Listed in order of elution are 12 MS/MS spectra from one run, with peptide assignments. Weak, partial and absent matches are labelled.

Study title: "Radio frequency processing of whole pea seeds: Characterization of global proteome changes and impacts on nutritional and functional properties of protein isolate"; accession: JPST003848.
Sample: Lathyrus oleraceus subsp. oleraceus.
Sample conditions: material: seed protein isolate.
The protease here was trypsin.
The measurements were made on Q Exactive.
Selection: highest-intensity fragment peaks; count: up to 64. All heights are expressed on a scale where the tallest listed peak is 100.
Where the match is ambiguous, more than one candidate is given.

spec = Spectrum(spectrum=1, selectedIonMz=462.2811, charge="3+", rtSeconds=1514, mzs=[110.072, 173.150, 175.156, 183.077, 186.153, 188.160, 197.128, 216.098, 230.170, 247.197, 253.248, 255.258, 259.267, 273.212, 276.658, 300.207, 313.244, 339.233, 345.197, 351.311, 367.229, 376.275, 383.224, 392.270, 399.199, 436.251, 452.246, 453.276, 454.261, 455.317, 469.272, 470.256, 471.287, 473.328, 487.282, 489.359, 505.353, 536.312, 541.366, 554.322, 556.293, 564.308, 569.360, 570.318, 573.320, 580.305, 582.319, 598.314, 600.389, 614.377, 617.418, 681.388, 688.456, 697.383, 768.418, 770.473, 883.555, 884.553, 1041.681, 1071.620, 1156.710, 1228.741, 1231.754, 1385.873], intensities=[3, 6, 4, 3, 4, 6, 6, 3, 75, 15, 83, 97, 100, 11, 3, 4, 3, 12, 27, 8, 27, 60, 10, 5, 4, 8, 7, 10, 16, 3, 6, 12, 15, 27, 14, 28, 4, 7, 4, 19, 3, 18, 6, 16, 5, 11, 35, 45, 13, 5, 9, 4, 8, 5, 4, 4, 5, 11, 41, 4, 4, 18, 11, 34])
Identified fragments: 376.275 (y1), 489.359 (y2), 617.418 (y3), 688.456 (y4), 383.224 (b1), 470.256 (b2), 598.314 (b3), 697.383 (b4), 768.418 (b5), 600.389 (y3-NH3), 452.246 (b2-H2O), 580.305 (b3-H2O), 570.318 (a3), 110.072 (immonium H), 230.170 (cleaved tag)
Sequences that fit:
1) [TMT6plex]-H[Oxidation]SQVAQIK[TMT6plex] 65%
2) something else 35%

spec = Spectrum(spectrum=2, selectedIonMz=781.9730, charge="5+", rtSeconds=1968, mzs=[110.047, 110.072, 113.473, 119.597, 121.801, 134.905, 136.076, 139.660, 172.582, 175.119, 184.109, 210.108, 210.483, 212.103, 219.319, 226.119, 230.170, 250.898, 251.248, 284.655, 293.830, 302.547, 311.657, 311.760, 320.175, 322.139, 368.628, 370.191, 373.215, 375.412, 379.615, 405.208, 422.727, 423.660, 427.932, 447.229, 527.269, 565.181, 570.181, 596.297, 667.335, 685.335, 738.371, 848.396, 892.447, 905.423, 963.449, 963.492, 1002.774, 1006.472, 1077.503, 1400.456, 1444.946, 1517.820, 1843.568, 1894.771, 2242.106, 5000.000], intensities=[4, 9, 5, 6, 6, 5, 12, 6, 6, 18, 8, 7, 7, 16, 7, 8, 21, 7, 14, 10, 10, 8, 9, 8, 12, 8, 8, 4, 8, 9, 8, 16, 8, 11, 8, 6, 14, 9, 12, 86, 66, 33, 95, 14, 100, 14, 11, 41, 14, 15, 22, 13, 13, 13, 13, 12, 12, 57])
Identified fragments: 175.119 (y1), 527.269 (y5), 210.108 (y6^3), 685.335 (y7), 848.396 (y8), 905.423 (y9), 1006.472 (y10), 1077.503 (y11), 596.297 (b3), 667.335 (b4), 738.371 (b5), 405.208 (b6^2), 892.447 (b7-H2O), 963.492 (b8-H2O), 184.109 (internal NP-CO), 212.103 (internal NP), 322.139 (internal TGY), 110.072 (immonium H), 136.076 (immonium Y), 230.170 (cleaved tag)
Sequences that fit:
1) [TMT6plex]-N[Deamidated]HNAAATAVNTLGQGQNHTTGTGGNPNATGYGTGGTHR 55%
2) [TMT6plex]-NHN[Deamidated]AAATAVNTLGQGQNHTTGTGGNPNATGYGTGGTHR 35%
Too few site-determining ions to place the modification firmly.

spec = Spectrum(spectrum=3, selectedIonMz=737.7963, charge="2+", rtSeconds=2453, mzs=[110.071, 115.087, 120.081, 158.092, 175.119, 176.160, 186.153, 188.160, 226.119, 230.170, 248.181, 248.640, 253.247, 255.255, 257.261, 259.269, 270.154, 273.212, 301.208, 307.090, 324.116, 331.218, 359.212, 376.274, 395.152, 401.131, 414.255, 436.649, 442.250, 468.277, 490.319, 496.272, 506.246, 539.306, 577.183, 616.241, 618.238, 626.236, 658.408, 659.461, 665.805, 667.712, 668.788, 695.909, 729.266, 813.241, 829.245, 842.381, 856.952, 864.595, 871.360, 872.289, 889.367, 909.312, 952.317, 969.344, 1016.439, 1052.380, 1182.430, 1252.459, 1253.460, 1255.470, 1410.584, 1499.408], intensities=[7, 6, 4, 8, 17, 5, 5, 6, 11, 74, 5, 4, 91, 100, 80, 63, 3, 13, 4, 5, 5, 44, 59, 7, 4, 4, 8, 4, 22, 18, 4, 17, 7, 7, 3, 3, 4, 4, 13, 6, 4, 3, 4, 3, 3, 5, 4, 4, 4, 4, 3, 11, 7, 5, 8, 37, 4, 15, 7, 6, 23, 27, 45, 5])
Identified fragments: 175.119 (y1), 324.116 (y2), 395.152 (y3), 626.236 (y6), 872.289 (y8), 436.649 (y8^2), 969.344 (y9), 359.212 (b1), 506.246 (b2), 158.092 (y1-NH3), 307.090 (y2-NH3), 952.317 (y9-NH3), 1052.380 (y10-CH4SO), 442.250 (b2-CH4SO), 539.306 (b3-CH4SO), 1016.439 (b8-CH4SO), 331.218 (a1), 401.131 (internal PPC[+45.9877]G), 230.170 (cleaved tag)
Sequences that fit:
1) [+229.1629]-EM[+15.9949]PPC[+45.9877]GSSAC[+45.9877]R 90%

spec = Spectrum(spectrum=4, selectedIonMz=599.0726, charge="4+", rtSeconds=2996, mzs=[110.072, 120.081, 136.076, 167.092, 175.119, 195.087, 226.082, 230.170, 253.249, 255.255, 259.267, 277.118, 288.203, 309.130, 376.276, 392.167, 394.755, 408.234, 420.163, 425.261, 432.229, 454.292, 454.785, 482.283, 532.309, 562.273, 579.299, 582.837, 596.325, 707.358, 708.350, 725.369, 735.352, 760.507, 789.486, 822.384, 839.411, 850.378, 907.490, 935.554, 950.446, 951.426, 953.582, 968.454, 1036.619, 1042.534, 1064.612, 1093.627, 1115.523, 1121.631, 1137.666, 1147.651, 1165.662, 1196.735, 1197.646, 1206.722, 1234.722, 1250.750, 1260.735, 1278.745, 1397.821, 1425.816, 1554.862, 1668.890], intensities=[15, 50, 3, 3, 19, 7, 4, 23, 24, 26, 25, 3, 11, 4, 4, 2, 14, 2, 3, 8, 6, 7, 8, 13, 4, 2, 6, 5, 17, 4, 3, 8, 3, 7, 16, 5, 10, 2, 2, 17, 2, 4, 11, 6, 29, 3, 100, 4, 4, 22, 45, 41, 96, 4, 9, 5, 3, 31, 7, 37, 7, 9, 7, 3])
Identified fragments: 175.119 (y1), 288.203 (y2), 425.261 (y3), 482.283 (y4), 596.325 (y5), 725.369 (y6), 839.411 (y7), 968.454 (y8), 1115.523 (y9), 432.229 (b2), 789.486 (b3), 1064.612 (b5), 1165.662 (b6), 1278.745 (b7), 1425.816 (b8), 1554.862 (b9), 1668.890 (b10), 408.234 (y3-NH3), 579.299 (y5-NH3), 707.358 (y6-H2O), 822.384 (y7-NH3), 950.446 (y8-H2O), 951.426 (y8-NH3), 1147.651 (b6-H2O), 1260.735 (b7-H2O), 1036.619 (a5), 1137.666 (a6), 1250.750 (a7), 1397.821 (a8), 167.092 (internal GH-CO), 195.087 (internal GH), 277.118 (internal FE), 309.130 (internal NGH), 110.072 (immonium H), 120.081 (immonium F), 230.170 (cleaved tag)
Sequences that fit:
1) [TMT6plex]-SN[Deamidated]K[TMT6plex]FQTLFENENGHIR 95%
Theoretical neutral mass: 2392.2541 Da
Precursor error: +3.0 ppm

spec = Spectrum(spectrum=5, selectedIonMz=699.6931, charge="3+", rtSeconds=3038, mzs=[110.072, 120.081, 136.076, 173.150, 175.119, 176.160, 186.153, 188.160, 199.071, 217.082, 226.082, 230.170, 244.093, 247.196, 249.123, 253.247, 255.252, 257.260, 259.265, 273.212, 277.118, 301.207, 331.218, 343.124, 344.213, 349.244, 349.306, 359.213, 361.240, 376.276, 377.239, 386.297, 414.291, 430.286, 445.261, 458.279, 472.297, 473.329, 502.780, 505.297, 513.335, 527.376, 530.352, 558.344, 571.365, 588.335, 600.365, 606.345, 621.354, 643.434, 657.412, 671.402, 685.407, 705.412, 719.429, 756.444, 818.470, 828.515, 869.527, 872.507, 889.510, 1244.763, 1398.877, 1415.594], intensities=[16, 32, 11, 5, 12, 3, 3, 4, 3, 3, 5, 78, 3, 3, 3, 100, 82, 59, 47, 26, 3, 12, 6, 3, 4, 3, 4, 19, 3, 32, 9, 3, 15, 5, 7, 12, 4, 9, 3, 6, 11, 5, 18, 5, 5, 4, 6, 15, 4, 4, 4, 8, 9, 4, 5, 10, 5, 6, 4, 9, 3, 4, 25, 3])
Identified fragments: 376.276 (y1), 513.335 (y2), 600.365 (y3), 671.402 (y4), 818.470 (y5), 889.510 (y6), 445.261 (y6^2), 331.218 (b1), 110.072 (immonium H), 120.081 (immonium F), 230.170 (cleaved tag)
Sequences that fit:
1) [TMT6plex]-TIFENGMDAAFASHK[TMT6plex] 75%
2) something else 25%

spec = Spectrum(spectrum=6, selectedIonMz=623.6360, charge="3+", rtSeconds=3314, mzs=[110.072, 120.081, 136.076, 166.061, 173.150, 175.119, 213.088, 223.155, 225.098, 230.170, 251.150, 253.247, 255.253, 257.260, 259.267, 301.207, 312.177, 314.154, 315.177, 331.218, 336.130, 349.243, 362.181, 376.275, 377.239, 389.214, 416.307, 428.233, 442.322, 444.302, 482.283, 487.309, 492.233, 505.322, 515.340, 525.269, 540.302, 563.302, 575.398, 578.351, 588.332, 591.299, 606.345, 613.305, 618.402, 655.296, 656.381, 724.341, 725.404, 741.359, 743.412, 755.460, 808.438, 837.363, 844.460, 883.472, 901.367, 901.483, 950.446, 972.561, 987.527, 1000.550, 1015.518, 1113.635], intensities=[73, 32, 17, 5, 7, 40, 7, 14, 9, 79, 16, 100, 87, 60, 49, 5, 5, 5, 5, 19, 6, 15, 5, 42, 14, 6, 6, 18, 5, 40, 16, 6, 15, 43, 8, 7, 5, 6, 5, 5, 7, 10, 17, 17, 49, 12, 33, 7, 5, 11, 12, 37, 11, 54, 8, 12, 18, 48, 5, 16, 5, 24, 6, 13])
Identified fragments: 175.119 (y1), 389.214 (y3), 613.305 (y5), 741.359 (y6), 492.233 (b2), 655.296 (b3), 901.367 (b5), 724.341 (y6-NH3), 362.181 (y6-H2O^2), 428.233 (b2-CH4SO), 591.299 (b3-CH4SO), 837.363 (b5-CH4SO), 950.446 (b6-CH4SO), 110.072 (immonium H), 136.076 (immonium Y), 230.170 (cleaved tag)
Sequences that fit:
1) [TMT6plex]-M[Oxidation]DYMDLLQSHVDR via the M+1 peak 75%
2) something else 25%

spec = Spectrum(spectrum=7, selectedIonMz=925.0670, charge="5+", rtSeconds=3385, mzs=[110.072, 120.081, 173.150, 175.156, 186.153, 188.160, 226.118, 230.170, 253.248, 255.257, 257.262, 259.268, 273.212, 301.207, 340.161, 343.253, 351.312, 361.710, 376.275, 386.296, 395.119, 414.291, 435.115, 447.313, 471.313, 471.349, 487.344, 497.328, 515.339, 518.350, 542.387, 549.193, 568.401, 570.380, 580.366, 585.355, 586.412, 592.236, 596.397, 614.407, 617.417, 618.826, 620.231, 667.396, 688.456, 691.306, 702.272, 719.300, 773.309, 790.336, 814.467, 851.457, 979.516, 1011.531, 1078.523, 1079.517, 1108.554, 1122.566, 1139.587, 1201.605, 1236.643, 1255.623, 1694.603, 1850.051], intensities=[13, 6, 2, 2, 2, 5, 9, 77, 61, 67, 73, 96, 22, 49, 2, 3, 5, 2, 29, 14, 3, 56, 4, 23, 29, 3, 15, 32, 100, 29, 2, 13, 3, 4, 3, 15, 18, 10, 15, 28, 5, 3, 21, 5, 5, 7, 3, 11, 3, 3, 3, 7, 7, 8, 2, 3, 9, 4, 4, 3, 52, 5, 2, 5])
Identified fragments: 376.275 (y1), 580.366 (y3), 667.396 (y4), 814.467 (y5), 343.253 (b1), 414.291 (b2), 471.313 (b3), 585.355 (b4), 361.710 (b5^2), 851.457 (b6), 979.516 (b7), 1108.554 (b8), 1255.623 (b9), 386.296 (a2), 110.072 (immonium H), 120.081 (immonium F), 230.170 (cleaved tag)
Sequences that fit:
1) [TMT6plex]-LAGNHEQEFLQYQHQQGGK[TMT6plex]QEQENEGNNIFSGFK[TMT6plex] 90%
Theoretical neutral mass: 4620.2991 Da
Precursor error: -0.1 ppm
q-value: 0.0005

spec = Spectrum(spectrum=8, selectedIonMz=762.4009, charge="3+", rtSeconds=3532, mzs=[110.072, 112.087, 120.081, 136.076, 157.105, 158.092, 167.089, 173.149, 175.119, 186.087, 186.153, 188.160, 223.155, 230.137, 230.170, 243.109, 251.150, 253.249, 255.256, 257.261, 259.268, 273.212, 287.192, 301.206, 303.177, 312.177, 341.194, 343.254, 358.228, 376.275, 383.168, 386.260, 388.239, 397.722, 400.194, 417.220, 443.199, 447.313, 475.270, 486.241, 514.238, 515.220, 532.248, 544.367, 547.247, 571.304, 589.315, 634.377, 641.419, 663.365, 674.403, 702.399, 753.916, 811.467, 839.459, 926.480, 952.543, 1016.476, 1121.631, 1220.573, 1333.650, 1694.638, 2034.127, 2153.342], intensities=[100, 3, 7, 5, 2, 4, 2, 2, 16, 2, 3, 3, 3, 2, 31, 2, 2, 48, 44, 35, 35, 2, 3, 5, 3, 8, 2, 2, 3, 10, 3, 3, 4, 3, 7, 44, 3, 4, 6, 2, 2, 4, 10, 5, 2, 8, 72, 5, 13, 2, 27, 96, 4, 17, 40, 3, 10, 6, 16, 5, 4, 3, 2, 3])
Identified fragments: 175.119 (y1), 303.177 (y2), 417.220 (y3), 532.248 (y4), 1016.476 (y9), 1220.573 (y11), 1333.650 (y12), 301.206 (b1), 388.239 (b2), 475.270 (b3), 589.315 (b4), 702.399 (b5), 839.459 (b6), 952.543 (b7), 158.092 (y1-NH3), 400.194 (y3-NH3), 514.238 (y4-H2O), 515.220 (y4-NH3), 571.304 (b4-H2O), 926.480 (b16-NH3^2), 273.212 (a1), 674.403 (a5), 811.467 (a6), 186.087 (internal NA), 223.155 (internal LH-CO), 243.109 (internal NQ), 251.150 (internal LH), 110.072 (immonium H), 112.087 (immonium R-NH3), 120.081 (immonium F), 230.170 (cleaved tag)
Sequences that fit:
1) [TMT6plex]-ASSNLHLLGFGINAEN[Deamidated]NQR 99%
Theoretical neutral mass: 2284.1763 Da
Precursor error: +2.0 ppm
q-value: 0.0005

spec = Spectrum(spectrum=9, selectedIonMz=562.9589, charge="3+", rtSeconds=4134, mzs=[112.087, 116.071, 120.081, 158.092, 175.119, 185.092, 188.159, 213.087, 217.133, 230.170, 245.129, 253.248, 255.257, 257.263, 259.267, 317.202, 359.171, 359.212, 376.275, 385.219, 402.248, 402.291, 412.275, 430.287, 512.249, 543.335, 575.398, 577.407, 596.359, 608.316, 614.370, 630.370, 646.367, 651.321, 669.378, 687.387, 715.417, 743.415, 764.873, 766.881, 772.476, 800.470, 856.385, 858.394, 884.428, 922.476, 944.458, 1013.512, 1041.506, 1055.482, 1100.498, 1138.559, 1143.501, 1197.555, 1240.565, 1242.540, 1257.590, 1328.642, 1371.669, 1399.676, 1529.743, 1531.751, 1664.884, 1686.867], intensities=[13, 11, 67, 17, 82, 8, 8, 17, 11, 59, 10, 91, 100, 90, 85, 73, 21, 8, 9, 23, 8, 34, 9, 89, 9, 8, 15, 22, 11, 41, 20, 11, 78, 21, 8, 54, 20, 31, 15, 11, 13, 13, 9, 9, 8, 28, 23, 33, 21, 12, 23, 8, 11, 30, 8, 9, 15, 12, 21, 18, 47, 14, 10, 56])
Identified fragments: 175.119 (y1), 402.248 (y3), 646.367 (y5), 944.458 (y7), 1257.590 (y10), 317.202 (b1), 430.287 (b2), 614.370 (b4), 743.415 (b5), 1041.506 (b7), 1138.559 (b8), 1399.676 (b10), 158.092 (y1-NH3), 385.219 (y3-NH3), 1143.501 (y9-NH3), 1240.565 (y10-NH3), 412.275 (b2-H2O), 596.359 (b4-H2O), 402.291 (a2), 715.417 (a5), 1013.512 (a7), 1371.669 (a10), 1686.867 (parent), 359.171 (internal PFN), 112.087 (immonium R-NH3), 120.081 (immonium F), 230.170 (cleaved tag)
Sequences that fit:
1) [TMT6plex]-SLPSEFEPFNLR with a sodium ion in place of a proton (+21.982 Da) (unlocalised) 90%

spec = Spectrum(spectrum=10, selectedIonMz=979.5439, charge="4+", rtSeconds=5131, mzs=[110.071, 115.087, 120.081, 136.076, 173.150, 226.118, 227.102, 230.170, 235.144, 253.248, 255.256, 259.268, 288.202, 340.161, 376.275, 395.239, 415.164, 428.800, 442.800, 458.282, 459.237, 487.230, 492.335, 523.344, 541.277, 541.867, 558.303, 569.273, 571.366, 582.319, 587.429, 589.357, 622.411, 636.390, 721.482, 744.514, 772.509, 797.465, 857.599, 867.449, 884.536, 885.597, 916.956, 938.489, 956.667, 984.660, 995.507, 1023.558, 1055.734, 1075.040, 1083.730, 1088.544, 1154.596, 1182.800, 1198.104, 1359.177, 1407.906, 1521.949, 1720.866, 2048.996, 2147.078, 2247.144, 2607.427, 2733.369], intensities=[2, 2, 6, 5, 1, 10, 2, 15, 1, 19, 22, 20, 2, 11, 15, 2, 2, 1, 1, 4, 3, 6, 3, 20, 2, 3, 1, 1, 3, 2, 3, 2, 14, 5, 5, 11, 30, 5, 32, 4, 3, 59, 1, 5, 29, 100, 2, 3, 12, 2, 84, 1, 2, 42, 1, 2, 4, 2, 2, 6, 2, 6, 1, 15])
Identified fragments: 376.275 (y1), 523.344 (y2), 622.411 (y3), 721.482 (y4), 884.536 (y5), 1720.866 (y13), 2048.996 (y16), 2247.144 (y18), 2733.369 (y22), 587.429 (b1), 772.509 (b3), 885.597 (b4), 984.660 (b5), 1083.730 (b6), 1182.800 (b7), 1407.906 (b9), 1521.949 (b10), 744.514 (a3), 857.599 (a4), 956.667 (a5), 1055.734 (a6), 226.118 (internal PQ), 340.161 (internal PQN), 487.230 (internal PQNF), 120.081 (immonium F), 136.076 (immonium Y), 230.170 (cleaved tag)
Sequences that fit:
1) [TMT6plex]-K[TMT6plex]GQLVVVPQNFVVAEQAGEEEGLEYVVFK[TMT6plex] + a sodium ion in place of a proton (+21.982 Da) (site open) 90%

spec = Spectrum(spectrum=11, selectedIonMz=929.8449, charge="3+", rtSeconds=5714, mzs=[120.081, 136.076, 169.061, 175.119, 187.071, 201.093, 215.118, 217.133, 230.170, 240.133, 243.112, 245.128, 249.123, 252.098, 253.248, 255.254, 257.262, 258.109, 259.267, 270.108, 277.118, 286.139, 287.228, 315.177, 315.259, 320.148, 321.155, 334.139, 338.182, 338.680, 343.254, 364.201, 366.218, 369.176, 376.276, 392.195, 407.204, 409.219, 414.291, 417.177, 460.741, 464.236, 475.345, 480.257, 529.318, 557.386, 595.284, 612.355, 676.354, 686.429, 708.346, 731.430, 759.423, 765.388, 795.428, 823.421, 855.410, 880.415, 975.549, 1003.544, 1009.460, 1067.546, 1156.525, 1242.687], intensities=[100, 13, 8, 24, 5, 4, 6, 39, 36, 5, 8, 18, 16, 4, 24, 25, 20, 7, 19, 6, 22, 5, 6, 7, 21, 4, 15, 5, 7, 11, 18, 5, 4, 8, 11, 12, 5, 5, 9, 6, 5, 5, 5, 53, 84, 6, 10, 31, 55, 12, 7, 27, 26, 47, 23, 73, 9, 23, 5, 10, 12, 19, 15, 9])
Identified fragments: 175.119 (y1), 557.386 (b3), 686.429 (b4), 1242.687 (b10), 230.170 (cleaved tag)
Sequences that fit:
1) [TMT6plex]-TLLELSGNNAIIVMDDADITLAVR via the M+1 peak 40%
2) [TMT6plex]-RTTPTSDSLPLSPPRNLVESAYR via the M+1 peak 5%
3) something else 55%
The evidence is split between these peptides.

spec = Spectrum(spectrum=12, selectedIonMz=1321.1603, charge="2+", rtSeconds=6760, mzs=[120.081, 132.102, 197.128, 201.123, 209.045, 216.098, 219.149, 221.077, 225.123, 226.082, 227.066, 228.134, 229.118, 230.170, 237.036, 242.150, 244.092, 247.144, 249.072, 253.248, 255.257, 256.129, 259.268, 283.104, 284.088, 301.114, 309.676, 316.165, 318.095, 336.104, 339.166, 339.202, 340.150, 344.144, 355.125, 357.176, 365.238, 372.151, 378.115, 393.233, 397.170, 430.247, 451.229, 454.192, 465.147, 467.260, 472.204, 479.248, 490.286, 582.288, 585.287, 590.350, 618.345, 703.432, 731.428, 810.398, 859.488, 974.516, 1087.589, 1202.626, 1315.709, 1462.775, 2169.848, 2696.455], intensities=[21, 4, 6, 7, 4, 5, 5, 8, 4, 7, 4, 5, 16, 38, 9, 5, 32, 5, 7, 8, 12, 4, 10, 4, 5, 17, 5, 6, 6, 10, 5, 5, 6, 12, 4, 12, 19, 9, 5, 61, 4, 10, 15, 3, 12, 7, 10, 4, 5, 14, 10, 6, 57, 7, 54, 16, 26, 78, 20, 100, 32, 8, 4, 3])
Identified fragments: 132.102 (y1), 393.233 (b1), 490.286 (b2), 618.345 (b3), 731.428 (b4), 859.488 (b5), 974.516 (b6), 1087.589 (b7), 1202.626 (b8), 1315.709 (b9), 1462.775 (b10), 242.150 (y3-H2O), 365.238 (a1), 590.350 (a3), 703.432 (a4), 201.123 (internal DL-CO), 216.098 (internal QD-CO), 219.149 (internal FV-CO), 221.077 (internal C[+45.9877]V-CO), 228.134 (internal IN), 229.118 (internal DL), 237.036 (internal SC[+45.9877]), 244.092 (internal QD), 247.144 (internal FV), 249.072 (internal C[+45.9877]V), 283.104 (internal NEG-H2O), 301.114 (internal NEG), 318.095 (internal VSC[+45.9877]-H2O), 336.104 (internal VSC[+45.9877]), 339.202 (internal PQL), 344.144 (internal DLD), 357.176 (internal LQD), 372.151 (internal NEGA), 378.115 (internal C[+45.9877]VE), 465.147 (internal SC[+45.9877]VE), 467.260 (internal PQLQ), 472.204 (internal QDLD), 582.288 (internal PQLQD), 120.081 (immonium F), 230.170 (cleaved tag)
Sequences that fit:
1) [+229.1629]-YPQLQDLDLFVSC[+45.9877]VEINEGAL 90%